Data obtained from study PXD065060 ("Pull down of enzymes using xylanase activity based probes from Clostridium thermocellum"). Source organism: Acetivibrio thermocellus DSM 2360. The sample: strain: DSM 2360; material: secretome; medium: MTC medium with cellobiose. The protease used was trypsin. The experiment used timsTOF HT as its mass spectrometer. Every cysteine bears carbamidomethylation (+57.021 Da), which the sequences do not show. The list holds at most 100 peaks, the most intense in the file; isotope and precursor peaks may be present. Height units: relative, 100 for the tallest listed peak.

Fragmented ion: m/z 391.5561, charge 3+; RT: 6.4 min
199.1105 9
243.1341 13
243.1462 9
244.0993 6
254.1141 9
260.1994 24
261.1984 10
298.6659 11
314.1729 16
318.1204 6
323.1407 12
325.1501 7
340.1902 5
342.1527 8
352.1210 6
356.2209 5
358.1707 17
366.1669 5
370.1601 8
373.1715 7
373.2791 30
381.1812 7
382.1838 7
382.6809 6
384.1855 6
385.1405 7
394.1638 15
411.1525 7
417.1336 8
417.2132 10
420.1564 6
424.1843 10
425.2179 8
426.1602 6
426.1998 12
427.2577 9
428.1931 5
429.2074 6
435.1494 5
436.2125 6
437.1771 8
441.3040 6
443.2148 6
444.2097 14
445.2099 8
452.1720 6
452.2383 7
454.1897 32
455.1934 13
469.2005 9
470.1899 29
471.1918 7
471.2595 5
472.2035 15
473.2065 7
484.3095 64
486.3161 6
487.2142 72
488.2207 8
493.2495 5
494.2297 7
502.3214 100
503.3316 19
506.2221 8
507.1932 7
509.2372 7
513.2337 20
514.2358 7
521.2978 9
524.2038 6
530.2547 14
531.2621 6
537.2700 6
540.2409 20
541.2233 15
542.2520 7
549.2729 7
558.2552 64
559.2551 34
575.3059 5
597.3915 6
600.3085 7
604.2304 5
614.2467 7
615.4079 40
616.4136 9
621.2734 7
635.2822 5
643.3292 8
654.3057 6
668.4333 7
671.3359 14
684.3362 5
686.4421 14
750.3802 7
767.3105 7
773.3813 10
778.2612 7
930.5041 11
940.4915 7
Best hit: no reliable match